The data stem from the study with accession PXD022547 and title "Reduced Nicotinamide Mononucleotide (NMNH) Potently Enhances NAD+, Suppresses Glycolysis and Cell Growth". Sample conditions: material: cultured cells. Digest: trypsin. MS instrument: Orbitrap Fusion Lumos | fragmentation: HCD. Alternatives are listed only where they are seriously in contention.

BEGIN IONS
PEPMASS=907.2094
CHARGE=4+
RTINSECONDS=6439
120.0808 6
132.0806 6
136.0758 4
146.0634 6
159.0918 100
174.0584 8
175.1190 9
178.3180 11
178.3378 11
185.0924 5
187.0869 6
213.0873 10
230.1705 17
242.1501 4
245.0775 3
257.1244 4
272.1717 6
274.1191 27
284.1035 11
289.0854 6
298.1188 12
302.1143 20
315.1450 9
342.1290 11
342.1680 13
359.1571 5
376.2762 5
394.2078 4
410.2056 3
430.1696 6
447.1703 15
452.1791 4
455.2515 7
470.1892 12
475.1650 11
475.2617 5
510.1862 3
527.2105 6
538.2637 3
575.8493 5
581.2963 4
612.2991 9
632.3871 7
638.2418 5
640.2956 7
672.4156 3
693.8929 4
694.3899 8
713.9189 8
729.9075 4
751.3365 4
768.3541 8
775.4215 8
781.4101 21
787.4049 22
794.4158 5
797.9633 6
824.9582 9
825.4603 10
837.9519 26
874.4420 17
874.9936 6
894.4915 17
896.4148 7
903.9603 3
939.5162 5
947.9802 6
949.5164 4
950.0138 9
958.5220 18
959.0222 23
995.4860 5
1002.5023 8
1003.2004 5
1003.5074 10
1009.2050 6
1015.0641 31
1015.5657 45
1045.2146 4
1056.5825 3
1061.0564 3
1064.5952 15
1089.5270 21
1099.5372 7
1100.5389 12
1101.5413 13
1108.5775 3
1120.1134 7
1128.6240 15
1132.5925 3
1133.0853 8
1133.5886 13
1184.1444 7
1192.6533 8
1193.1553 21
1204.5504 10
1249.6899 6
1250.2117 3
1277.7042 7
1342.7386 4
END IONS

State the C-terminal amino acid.
Arginine, symbol R.

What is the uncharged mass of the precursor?
3624.808 Da, the result of (m/z minus 1.00728) times 4.

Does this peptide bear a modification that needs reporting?
Yes, it carries acetylation on the N-terminus and a TMT 6/10/11-plex tag on K18.

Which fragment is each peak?
| m/z | ion |
|---|---|
| 175.1190 | y1 |
| 475.2617 | y4 |
| 787.4049 | y7 |
| 394.2078 | y7²⁺ |
| 874.4420 | y8 |
| 1002.5023 | y9 |
| 1089.5270 | y10 |
| 1204.5504 | y11 |
| 781.4101 | y12²⁺ |
| 837.9519 | y13²⁺ |
| 894.4915 | y14²⁺ |
| 958.5220 | y15²⁺ |
| 1015.0641 | y16²⁺ |
| 1064.5952 | y17²⁺ |
| 1128.6240 | y18²⁺ |
| 1192.6533 | y19²⁺ |
| 1277.7042 | y21²⁺ |
| 174.0584 | b1 |
| 289.0854 | b2 |
| 475.1650 | b3 |
| 949.5164 | y15-H2O²⁺ |
| 950.0138 | y15-NH3²⁺ |
| 1120.1134 | y18-NH3²⁺ |
| 1184.1444 | y19-NH3²⁺ |
| 146.0634 | a1 |
| 447.1703 | a3 |
| 185.0924 | internal SP |
| 213.0873 | internal PD |
| 242.1501 | internal LQ |
| 245.0775 | internal DE |
| 257.1244 | internal QQ |
| 274.1191 | internal DW-CO |
| 302.1143 | internal DW |
| 315.1450 | internal WQ |
| 342.1290 | internal PDE |
| 430.1696 | internal DWQ |
| 470.1892 | internal QPDE |
| 527.2105 | internal PDEQG |
| 640.2956 | internal PDEQGL |
| 159.0918 | immonium W |
| 230.1705 | tag ion |
| 959.0222 | y15²⁺ M+1 |
| 1015.5657 | y16²⁺ M+1 |
| 1193.1553 | y19²⁺ M+1 |

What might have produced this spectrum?
#1 [Acetyl]-MDWQPDEQGLQQVLQLLK[TMT6plex]DSQSPNTATQR	near certain, 99%